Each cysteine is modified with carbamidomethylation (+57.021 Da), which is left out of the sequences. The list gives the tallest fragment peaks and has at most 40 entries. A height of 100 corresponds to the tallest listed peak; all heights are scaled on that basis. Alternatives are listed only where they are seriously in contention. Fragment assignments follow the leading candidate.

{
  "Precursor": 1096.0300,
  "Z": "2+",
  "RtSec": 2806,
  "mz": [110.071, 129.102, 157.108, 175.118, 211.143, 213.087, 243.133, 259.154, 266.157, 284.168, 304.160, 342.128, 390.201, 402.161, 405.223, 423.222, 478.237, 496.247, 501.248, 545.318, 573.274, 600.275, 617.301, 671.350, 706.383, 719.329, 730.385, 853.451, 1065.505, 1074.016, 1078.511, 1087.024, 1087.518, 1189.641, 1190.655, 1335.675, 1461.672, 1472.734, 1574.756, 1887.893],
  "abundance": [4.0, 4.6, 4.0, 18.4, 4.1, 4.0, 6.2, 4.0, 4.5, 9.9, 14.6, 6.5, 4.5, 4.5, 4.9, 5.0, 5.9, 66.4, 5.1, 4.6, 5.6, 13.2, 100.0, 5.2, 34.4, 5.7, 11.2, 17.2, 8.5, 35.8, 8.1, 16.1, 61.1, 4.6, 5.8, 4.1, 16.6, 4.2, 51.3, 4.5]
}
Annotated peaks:
110.071	imm H
157.108	y1-H2O+
175.118	y1+
211.143	internal IP
213.087	internal PD
304.160	y2+
405.223	b3+
423.222	internal PDIP
600.275	b5-NH3+
617.301	b5+
719.329	y6+
730.385	b6+
1087.024	p-H2O++
1087.518	p-NH3++
1335.675	b11+
1461.672	y12+
1472.734	b12+
1574.756	y13+
1887.893	b16+
Match: RFTPDIPTMLYHGTQEER (0.90)
Mass error: -3.3 ppm; Bond coverage: 7 of 17; Protein: Lymphoid-specific helicase (HELLS, Q9NRZ9); Position in protein: 292-309; Measured neutral mass: 2190.045 Da

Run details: Source species: Homo sapiens. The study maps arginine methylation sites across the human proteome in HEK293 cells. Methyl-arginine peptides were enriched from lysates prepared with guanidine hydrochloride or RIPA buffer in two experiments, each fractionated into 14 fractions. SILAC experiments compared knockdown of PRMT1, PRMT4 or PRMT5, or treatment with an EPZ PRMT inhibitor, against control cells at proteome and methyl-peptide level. Sample conditions: strain: HEK293; material: cells; extract: total proteome; method: SILAC labelling; fraction: 13. The enzyme used for digestion was trypsin. Dissociation method: HCD.